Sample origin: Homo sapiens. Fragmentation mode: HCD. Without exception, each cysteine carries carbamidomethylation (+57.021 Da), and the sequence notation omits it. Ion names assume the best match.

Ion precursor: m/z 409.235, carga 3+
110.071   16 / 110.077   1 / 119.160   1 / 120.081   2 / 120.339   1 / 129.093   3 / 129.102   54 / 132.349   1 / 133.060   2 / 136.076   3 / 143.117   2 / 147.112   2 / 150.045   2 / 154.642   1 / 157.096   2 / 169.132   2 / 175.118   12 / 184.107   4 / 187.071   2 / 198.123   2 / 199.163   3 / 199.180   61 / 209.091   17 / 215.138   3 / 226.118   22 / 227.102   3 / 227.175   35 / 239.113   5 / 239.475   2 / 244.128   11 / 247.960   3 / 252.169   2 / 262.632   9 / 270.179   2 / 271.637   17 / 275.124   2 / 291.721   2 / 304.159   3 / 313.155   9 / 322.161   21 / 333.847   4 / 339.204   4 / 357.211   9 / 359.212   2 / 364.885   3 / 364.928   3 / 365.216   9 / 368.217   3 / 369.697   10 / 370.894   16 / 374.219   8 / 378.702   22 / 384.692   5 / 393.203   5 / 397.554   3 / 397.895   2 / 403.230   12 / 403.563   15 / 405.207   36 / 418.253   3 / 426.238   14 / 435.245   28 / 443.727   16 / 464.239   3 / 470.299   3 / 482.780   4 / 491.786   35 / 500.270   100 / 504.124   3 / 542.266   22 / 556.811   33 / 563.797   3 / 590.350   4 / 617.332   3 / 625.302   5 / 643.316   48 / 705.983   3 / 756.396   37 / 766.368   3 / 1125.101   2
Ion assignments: 175.118 (y1 +R) | 304.159 (y2 +E) | 405.207 (y3 +T) | 542.266 (y4 +H) | 271.637 (y4(2+)) | 643.316 (y5 +T) | 322.161 (y5(2+)) | 756.396 (y6 +L) | 378.702 (y6(2+)) | 435.245 (y7(2+) +L) | 491.786 (y8(2+) +L) | 370.894 (y9(3+) +K) | 244.128 (b2 +DK) | 357.211 (b3 +L) | 470.299 (b4 +L) | 262.632 (y4-18(2+)) | 625.302 (y5-18) | 313.155 (y5-18(2+)) | 369.697 (y6-18(2+)) | 426.238 (y7-18(2+)) | 482.780 (y8-18(2+)) | 226.118 (b2-18) | 227.102 (b2-17) | 339.204 (b3-18) | 403.230 (prec-18(3+)) | 199.180 (internal-LL-28) | 215.138 (internal-LT) | 227.175 (internal-LL) | 239.113 (internal-TH) | 110.071 (immonium H) | 403.563 (prec-18(3+)+i)
Rank 1: DKLLLTHTER (confidence 99%)
Matched intensity: 61%; Organism: Homo sapiens